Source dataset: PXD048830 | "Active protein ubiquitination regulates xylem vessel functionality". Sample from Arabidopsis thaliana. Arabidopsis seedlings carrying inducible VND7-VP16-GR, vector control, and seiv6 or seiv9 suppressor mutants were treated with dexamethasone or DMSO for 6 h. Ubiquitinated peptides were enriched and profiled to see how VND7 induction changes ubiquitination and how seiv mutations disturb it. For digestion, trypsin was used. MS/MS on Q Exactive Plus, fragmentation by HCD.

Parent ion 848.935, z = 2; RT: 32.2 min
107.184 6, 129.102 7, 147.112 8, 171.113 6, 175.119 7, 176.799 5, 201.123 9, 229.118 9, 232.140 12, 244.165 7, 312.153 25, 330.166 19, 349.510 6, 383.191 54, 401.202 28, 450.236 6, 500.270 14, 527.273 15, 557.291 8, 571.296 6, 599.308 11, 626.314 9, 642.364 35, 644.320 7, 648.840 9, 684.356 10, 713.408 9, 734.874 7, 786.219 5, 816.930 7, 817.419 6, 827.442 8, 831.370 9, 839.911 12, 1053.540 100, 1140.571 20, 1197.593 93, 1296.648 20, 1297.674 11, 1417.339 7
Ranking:
#1 DLTAVGSPENAPAK(gg)GR	0.99
Monoisotopic mass: 1695.8540 Da
Bond coverage: 11 of 15
Measured neutral mass: 1695.855 Da
Annotation: {"y_1": 175.119, "y_2": 232.140, "y_5": 642.364, "y_6": 713.408, "y_7": 827.442, "y_9": 1053.540, "y_9^2+": 527.273, "y_10": 1140.571, "y_11": 1197.593, "y_11^2+": 599.308, "y_12": 1296.648, "y_12^2+": 648.840, "y_13^2+": 684.356, "y_14^2+": 734.874, "b_2": 229.118, "b_3": 330.166, "b_4": 401.202, "b_5": 500.270, "b_6": 557.291, "b_7": 644.320, "b_3-H2O": 312.153, "b_4-H2O": 383.191, "b_7-H2O": 626.314, "a_2": 201.123, "internal AV": 171.113}